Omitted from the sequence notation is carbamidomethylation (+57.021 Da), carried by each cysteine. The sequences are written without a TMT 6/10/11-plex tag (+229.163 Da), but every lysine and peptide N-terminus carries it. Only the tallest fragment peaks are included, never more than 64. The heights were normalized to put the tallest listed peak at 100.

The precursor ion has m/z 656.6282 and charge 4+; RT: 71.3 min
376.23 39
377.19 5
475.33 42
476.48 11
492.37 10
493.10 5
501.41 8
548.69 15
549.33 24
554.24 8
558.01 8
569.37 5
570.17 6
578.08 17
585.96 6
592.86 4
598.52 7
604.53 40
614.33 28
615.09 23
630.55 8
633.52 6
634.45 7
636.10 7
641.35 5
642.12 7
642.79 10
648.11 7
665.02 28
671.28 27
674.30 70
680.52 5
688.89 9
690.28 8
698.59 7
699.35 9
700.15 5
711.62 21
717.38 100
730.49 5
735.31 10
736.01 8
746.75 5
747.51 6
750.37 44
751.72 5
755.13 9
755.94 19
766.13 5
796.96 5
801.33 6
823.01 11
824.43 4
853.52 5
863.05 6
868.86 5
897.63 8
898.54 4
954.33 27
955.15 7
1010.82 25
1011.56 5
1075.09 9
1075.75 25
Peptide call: QIMQAVTLILEGEHNIEVK
How sure: 99%
Alternative assignments: none found
Mods: only the fixed ones
Chemical formula: C111[13C]8H201N27[15N]2O34S
Theoretical neutral mass: 2622.4821 Da
Mass error: +0.6 ppm
Intensity explained: 49%
Bond coverage: 12 of 18
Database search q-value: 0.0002
Taxon: Homo sapiens
Fragment matches:
mz,ion
376.23,y_1
377.19,y_1 M+1
475.33,y_2
476.48,y_2 M+1
501.41,b_7(2+)
549.33,y_7(2+)
578.08,y_8(2+)
604.53,y_3
614.33,b_9(2+)
642.79,y_9(2+)
671.28,b_10(2+)
699.35,y_10(2+) or y_4-18
717.38,y_4
730.49,b_4
735.31,b_11(2+)
755.13,b_12-18(2+) or y_11(2+)
801.33,b_5
954.33,b_15(2+)
1010.82,b_16(2+)
1011.56,y_16(2+)
1075.09,b_17(2+)

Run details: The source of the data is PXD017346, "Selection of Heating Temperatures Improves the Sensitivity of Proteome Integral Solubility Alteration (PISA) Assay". Origin (species): Homo sapiens. The sample: material: cell line lysate. Peptides were produced with trypsin as the protease. Fragmentation was carried out by CID, with Orbitrap Fusion as the instrument. MS2 resolution: low (0.5 m/z tolerance).